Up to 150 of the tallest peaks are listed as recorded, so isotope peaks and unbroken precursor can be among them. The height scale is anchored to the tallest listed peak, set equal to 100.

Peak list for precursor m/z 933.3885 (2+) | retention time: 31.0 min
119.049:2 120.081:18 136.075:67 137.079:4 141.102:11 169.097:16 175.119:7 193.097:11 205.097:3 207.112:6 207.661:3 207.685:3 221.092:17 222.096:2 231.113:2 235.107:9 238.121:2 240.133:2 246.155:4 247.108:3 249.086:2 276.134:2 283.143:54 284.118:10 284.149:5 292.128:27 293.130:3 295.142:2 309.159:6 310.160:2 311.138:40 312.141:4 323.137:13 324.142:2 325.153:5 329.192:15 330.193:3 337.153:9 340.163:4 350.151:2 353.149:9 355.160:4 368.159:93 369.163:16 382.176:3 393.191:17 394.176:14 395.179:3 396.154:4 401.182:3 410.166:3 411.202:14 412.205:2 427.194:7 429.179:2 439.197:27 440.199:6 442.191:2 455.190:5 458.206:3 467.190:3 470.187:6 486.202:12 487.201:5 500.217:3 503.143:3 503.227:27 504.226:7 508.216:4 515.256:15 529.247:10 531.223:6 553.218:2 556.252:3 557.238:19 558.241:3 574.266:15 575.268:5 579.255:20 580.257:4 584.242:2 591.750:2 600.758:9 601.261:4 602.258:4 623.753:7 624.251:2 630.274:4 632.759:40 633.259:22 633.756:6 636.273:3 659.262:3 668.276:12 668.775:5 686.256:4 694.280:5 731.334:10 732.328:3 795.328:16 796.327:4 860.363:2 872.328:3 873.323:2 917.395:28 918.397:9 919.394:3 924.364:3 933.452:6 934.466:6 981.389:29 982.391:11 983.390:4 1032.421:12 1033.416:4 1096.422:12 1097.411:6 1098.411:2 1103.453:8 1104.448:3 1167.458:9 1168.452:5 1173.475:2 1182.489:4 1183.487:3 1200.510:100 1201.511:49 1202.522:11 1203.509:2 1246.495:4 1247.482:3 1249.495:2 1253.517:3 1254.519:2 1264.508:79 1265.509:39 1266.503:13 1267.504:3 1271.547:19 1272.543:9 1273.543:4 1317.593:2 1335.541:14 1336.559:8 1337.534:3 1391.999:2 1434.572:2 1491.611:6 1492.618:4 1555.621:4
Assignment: YFGYAPADGETDADM(ox)AR (confidence 0.99)
Mods: oxidation on M15
Elemental formula: C80H112N20O30S
Bonds covered: 15 of 16
Precursor neutral mass: 1864.762 Da
Residues whose order the peaks leave open: Y1-F2
Fragment annotation: 120.081 imm. F, 136.075 imm. Y, 137.079 imm. Y 13C, 141.102 int(AP-CO), 169.097 int(AP), 175.119 y1, 193.097 int(GY-CO), 205.097 int(FG), 207.112 int(YA-CO), 221.092 int(GY), 222.096 int(GY) 13C, 235.107 int(YA), 240.133 int(APA), 246.155 y2, 283.143 a2, 284.149 a2 13C, 292.128 int(GYA), 293.130 int(GYA) 13C, 311.138 b2, 312.141 b2 13C, 329.192 y3-CH4SO, 330.193 y3-CH4SO 13C, 340.163 a3, 350.151 b3-H2O, 355.160 int(APAD), 368.159 b3, 369.163 b3 13C, 393.191 y3, 439.197 int(FGYA), 440.199 int(FGYA) 13C, 470.187 int(PADGE), 503.227 a4, 504.226 a4 13C, 508.216 y4, 515.256 y5-CH4SO, 531.223 b4, 579.255 y5, 580.257 y5 13C, 600.758 y12-CH4SO++, 601.261 y12-CH4SO++ 13C, 623.753 y12-H2O++, 624.251 y12-H2O++ 13C, 632.759 y12++, 633.259 y12++ 13C, 633.756 y12++ 13C2, 636.273 y13-CH4SO++, 668.276 y13++, 668.775 y13++ 13C, 694.280 y6, 731.334 y7-CH4SO, 795.328 y7, 796.327 y7 13C, 917.395 y9-CH4SO, 918.397 y9-CH4SO 13C, 919.394 y9-CH4SO 13C2, 924.364 y8, 981.389 y9, 982.391 y9 13C, 983.390 y9 13C2, 1032.421 y10-CH4SO, 1033.416 y10-CH4SO 13C, 1096.422 y10, 1103.453 y11-CH4SO, 1104.448 y11-CH4SO 13C, 1167.458 y11, 1168.452 y11 13C, 1200.510 y12-CH4SO, 1201.511 y12-CH4SO 13C, 1202.522 y12-CH4SO 13C2, 1246.495 y12-H2O, 1247.482 y12-NH3, 1264.508 y12, 1265.509 y12 13C, 1266.503 y12 13C2, 1267.504 y12 13C3, 1271.547 y13-CH4SO, 1272.543 y13-CH4SO 13C, 1273.543 y13-CH4SO 13C2, 1335.541 y13, 1555.621 y15

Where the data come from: Digestion was done with trypsin. How were the spectra acquired? On Q Exactive, using HCD.